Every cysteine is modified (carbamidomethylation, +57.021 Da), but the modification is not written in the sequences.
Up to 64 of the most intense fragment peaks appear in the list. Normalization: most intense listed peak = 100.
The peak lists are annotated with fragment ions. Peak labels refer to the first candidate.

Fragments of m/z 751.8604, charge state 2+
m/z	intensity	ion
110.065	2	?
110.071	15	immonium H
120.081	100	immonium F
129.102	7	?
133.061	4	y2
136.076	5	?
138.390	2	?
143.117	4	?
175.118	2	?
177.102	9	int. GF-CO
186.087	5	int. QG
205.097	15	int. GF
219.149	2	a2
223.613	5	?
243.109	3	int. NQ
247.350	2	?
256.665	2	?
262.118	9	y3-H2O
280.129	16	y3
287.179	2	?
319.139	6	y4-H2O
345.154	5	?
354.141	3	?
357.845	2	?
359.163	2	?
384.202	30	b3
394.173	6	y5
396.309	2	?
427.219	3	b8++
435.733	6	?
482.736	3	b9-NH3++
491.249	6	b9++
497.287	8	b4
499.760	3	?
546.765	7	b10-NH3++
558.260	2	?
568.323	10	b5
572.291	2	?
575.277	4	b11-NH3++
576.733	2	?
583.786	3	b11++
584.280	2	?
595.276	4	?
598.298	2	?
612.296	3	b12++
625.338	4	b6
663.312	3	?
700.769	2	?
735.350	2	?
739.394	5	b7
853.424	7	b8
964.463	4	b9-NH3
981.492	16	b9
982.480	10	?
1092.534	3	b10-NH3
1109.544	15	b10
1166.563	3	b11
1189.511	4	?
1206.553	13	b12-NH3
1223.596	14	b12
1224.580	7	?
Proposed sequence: VFHLAGNNQQGGFGG (secure)
Error: +0.0 ppm
Share of listed intensity explained: 78%
Bonds covered: 11 of 14
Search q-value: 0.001
Observed mass: 1501.706 Da
Peptide ends: one end was not made by the enzyme

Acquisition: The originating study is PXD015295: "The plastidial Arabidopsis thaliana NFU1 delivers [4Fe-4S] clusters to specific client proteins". Species of origin: Arabidopsis thaliana. Sample details: material: seedlings; time: 14 days; extract: anti-GFP co-immunoprecipitate. enzyme=trypsin. Run on Q Exactive. Fragment peaks have been charge-reduced to 1+ wherever their charge could be determined.